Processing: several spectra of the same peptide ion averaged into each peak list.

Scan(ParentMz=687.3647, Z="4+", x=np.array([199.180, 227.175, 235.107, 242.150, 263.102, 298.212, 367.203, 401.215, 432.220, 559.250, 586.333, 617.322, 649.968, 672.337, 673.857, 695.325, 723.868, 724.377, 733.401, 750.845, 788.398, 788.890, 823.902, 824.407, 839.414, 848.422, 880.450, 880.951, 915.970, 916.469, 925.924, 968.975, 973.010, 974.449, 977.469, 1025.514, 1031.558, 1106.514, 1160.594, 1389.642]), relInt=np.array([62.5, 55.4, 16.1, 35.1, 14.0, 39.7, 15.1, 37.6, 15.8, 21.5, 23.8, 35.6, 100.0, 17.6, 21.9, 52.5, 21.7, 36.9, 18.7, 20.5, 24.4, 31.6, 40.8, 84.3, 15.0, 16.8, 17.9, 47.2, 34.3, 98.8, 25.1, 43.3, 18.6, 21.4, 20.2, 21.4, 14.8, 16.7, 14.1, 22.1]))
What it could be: {"LQLVDKIGDESTTITVAPFGSDQRR": "90%"}
PTMs: none; Intensity explained: 15%; Bond coverage: 6 of 24; From protein: Regulator of sigma-E protease RseP (rseP, P0AEH1); Position in protein: 167-191; Taxon: Escherichia coli
Peak assignments:
242.150 b2
617.322 y11 2+
673.857 y12 2+
724.377 y13 2+
968.975 y18 2+
1025.514 y19 2+

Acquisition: Organism: Escherichia coli. The technique used to fragment the peptides was HCD.